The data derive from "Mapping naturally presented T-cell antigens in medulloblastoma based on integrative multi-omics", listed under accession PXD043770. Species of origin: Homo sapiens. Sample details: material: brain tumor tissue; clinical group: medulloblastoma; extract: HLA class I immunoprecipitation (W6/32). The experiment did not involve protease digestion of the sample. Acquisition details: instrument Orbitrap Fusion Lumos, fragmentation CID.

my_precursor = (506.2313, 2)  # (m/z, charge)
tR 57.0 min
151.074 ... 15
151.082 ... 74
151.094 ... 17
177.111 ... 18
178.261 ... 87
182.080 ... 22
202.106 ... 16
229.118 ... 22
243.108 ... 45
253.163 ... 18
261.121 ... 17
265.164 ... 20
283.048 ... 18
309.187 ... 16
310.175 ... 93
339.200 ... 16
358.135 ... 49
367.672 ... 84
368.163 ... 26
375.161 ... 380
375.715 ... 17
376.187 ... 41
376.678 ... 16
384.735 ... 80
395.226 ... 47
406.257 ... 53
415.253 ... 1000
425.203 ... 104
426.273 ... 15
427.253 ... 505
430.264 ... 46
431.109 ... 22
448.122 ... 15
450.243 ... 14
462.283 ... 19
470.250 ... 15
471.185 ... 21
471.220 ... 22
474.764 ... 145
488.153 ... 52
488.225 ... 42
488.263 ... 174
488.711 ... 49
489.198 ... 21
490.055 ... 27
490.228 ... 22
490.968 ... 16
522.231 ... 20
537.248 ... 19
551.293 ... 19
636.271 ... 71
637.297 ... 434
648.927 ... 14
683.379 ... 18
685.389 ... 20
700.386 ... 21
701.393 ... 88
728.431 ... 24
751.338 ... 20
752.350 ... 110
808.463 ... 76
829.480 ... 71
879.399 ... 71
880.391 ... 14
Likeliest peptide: VEFGGFNQN (0.99)
Calculated monoisotopic mass: 1010.4458 Da | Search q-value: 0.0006 | Taxon: Homo sapiens | Neutral mass: 1010.448 Da
Assigned peaks: b2 = 229.118, y2-H2O = 243.108, y2 = 261.121, y3-NH3 = 358.135, y3 = 375.161, b3 = 376.187, b5 = 490.228, y4 = 522.231, y6 = 636.271, b6 = 637.297, b7 = 751.338, b8 = 879.399